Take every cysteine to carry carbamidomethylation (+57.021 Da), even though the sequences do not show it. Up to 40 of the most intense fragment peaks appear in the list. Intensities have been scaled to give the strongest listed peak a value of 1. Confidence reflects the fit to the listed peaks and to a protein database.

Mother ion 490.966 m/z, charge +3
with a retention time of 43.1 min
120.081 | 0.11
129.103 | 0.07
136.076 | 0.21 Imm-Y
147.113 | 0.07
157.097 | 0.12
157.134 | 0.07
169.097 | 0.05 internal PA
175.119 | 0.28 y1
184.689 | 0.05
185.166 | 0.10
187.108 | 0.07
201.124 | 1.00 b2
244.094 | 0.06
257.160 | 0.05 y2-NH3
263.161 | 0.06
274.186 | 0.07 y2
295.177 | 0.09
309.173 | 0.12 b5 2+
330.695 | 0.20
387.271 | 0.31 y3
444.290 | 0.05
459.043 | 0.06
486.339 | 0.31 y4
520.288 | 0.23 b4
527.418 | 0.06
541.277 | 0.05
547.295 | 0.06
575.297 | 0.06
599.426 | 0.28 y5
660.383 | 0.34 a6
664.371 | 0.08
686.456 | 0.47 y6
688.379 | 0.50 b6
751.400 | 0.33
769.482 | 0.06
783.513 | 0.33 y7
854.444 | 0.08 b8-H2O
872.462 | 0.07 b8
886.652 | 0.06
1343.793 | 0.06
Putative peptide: LSRYPAPSLVIVR [firm]
Mods: none
Matched intensity: 70%
Protein: Transmembrane protein 59 (Tmem59, Q9QY73)

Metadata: Species in the dataset: Homo sapiens and Mus musculus. Sample details: strain: AsPC-1 (pancreatic cancer cell line); material: exosomes from cell culture supernatant; extract: sequential ultracentrifugation, tryptic digest. Protein digestion was performed with trypsin. Spectra were acquired by HCD fragmentation.